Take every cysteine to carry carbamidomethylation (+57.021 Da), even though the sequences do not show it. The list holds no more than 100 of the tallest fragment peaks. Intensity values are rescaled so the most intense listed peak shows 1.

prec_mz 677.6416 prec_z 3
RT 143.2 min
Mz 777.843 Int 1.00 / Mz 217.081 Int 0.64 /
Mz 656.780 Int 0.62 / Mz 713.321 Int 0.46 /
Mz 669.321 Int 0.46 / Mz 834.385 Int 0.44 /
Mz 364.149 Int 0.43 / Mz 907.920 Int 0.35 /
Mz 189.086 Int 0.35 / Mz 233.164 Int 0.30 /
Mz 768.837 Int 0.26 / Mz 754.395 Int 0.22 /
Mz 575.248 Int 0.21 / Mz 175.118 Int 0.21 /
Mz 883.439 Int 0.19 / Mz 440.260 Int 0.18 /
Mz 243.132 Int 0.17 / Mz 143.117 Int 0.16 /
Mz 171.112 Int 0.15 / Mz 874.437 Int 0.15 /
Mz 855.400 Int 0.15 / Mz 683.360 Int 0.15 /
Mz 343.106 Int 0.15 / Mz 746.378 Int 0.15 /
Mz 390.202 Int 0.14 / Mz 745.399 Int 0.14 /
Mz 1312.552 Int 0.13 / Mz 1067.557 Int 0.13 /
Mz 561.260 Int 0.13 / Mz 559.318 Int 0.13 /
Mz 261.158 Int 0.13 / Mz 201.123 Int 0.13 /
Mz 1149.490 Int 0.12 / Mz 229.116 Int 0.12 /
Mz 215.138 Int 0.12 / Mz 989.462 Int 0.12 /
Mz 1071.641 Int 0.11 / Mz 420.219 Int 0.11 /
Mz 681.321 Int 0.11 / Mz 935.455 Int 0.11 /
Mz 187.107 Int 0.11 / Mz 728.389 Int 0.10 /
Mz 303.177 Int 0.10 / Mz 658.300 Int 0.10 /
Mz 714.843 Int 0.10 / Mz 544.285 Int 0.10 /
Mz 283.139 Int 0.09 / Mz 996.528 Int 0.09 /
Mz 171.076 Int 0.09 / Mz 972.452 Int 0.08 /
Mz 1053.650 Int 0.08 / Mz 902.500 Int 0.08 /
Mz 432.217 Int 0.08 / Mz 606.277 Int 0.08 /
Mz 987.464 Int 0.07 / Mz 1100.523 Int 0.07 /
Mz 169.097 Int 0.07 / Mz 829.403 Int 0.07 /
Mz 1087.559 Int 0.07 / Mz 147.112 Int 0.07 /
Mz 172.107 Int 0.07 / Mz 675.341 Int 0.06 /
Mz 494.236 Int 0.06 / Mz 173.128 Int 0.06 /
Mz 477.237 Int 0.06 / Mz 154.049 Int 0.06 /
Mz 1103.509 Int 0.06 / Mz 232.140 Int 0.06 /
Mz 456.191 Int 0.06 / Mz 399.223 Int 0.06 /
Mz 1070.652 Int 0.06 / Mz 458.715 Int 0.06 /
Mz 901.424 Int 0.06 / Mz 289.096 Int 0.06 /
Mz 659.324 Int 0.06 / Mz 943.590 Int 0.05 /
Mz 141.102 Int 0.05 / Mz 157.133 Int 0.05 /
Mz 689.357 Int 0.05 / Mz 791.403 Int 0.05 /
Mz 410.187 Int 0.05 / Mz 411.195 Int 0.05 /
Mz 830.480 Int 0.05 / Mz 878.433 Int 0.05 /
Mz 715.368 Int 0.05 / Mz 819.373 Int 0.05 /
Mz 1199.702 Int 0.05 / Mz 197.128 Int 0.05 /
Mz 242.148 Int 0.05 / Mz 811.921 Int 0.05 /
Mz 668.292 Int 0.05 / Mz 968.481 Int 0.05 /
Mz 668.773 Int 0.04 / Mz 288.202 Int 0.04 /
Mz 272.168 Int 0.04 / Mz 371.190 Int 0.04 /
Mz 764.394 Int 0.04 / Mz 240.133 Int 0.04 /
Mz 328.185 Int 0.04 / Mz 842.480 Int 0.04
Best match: SEFIEIYCDQGKEEAGR, 99%
PTMs: only the fixed ones
Elemental formula: C86H131N23O32S
Calculated monoisotopic mass: 2029.9051 Da
Precursor error: -1.1 ppm
Explained intensity: 53%
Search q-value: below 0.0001
Measured neutral mass: 2029.903 Da
Residues whose order the peaks leave open: S1-E2
Marked peaks:
175.118 y1
189.086 a2
215.138 internal-IE-28
217.081 b2
232.140 y2
233.164 internal-FI-28
243.132 internal-IE
261.158 internal-FI
303.177 y3
364.149 b3
390.202 internal-EFI
432.217 y4
477.237 b4
561.260 y5
575.248 y10^2
606.277 b5
656.780 y11^2
689.357 y6
713.321 y12^2
746.378 y7
768.837 y13-18^2
777.843 y13^2
834.385 y14^2
874.437 y8
907.920 y15^2
989.462 y9
1149.490 y10
1312.552 y11

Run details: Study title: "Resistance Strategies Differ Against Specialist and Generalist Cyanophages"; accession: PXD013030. Sample conditions: organism: Synechococcus; treatment: cyanophage infection. The enzyme used for digestion was trypsin. Mass spectrometer Q Exactive, fragmentation HCD.